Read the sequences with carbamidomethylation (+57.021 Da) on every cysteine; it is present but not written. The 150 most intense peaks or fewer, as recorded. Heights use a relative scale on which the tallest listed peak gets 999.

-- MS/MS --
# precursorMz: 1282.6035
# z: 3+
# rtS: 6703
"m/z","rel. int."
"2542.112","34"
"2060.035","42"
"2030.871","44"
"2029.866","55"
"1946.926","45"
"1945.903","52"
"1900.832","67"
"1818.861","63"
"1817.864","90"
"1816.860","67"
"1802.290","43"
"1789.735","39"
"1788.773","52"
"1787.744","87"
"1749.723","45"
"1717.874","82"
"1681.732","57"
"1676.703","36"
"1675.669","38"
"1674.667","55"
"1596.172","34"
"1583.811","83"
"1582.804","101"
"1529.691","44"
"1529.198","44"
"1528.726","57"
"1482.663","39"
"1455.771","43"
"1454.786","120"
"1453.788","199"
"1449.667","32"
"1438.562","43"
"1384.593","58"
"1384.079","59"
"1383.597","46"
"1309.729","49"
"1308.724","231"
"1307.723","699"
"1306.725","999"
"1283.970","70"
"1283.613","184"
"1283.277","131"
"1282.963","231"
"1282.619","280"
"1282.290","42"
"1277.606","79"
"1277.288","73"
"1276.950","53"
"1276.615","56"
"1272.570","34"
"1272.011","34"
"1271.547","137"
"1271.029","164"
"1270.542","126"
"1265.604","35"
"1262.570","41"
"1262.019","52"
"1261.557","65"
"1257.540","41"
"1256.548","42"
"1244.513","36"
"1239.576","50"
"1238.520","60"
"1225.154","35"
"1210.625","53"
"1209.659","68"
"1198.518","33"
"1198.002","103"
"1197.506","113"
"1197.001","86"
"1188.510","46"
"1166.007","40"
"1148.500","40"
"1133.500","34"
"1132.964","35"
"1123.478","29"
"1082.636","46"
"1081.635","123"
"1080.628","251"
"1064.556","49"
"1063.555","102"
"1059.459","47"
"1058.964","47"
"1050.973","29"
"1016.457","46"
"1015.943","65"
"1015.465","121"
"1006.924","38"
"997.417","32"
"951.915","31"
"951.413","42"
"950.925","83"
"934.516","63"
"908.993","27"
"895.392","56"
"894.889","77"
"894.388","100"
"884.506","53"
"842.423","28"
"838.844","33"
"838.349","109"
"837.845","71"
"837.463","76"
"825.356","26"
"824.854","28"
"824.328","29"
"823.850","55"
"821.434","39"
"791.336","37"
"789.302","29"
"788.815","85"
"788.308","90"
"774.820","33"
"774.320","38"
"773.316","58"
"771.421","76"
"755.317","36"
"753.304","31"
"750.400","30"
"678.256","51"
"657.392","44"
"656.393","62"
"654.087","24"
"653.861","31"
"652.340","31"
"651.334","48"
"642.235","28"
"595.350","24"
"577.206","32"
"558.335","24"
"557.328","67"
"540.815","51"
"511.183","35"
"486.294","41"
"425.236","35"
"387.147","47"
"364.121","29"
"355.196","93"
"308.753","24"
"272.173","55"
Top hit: DTSTGDTLCDEKDHVILESM[+15.9949]EFPEPVIDVAIEPK
P(correct): 0.99
Modified residues: oxidation on M20; Chemical formula: C165H261N39O62S2; Theoretical neutral mass: 3844.7911 Da; Precursor error: -0.6 ppm; Source protein: Elongation factor G (fusA, A0ABN3ZF15); Species: Bacillus atrophaeus; Order not shown by the fragments: D1-D6, C9-D13, P25-V26, I31-K34
Ions assigned:
1306.725  y12
1307.723  y12 13C
1080.628  y10
1308.724  y12 13C2
1453.788  y13
1270.542  b22^2+
1081.635  y10 13C
1015.465  b18^2+
1454.786  y13 13C
1197.506  b21^2+ 13C
838.349  b15^2+ 13C
1198.002  b21^2+ 13C2
1582.804  y14
894.388  b16^2+
355.196  y3-H2O
788.308  b14^2+
1817.864  y16 13C
1787.744  b16
1197.001  b21^2+
788.815  b14^2+ 13C
950.925  b17^2+
1583.811  y14 13C
894.889  b16^2+ 13C
771.421  y7
1277.288  prec-H2O^3+ 13C2
837.845  b15^2+
1209.659  y11
1816.860  y16
1900.832  b17
557.328  y5
1261.557  b22-H2O^2+
1818.861  y16 13C2
656.393  y6
773.316  b8-H2O
895.392  b16^2+ 13C2
1276.615  prec-H2O^3+
2029.866  b18
1674.667  b15
884.506  y8
1276.950  prec-H2O^3+ 13C
1262.019  b22-NH3^2+
1945.903  y17
678.256  b7
540.815  y10^2+
1309.729  y12 13C3
651.334  PEPVID internal
1059.459  b19^2+ 13C
1058.964  b19^2+
387.147  b4-H2O
1082.636  y10 13C2
1383.597  b24^2+
1188.510  b21-NH3^2+
1529.198  b27-H2O^2+
1529.691  b27-H2O^2+ 13C
657.392  y6 13C
2030.871  b18 13C
1438.562  b13
486.294  y4
774.320  b8-H2O 13C
1006.924  b18-NH3^2+
1675.669  b15 13C
791.336  b8
511.183  SM[+15.9949]EF internal
425.236  PVID internal
838.844  b15^2+ 13C2
577.206  b6
652.340  PEPVID internal 13C
653.861  y12^2+
1123.478  b20-H2O^2+
558.335  y5 13C

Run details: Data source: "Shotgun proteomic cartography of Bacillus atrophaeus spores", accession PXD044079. Sample origin: Bacillus atrophaeus ATCC 9372. The sample: strain: ATCC 9372; material: spores; extract: SDS-PAGE single band, trypsin digest. Digestion was done with trypsin. What were the spectra measured on? Q Exactive HF.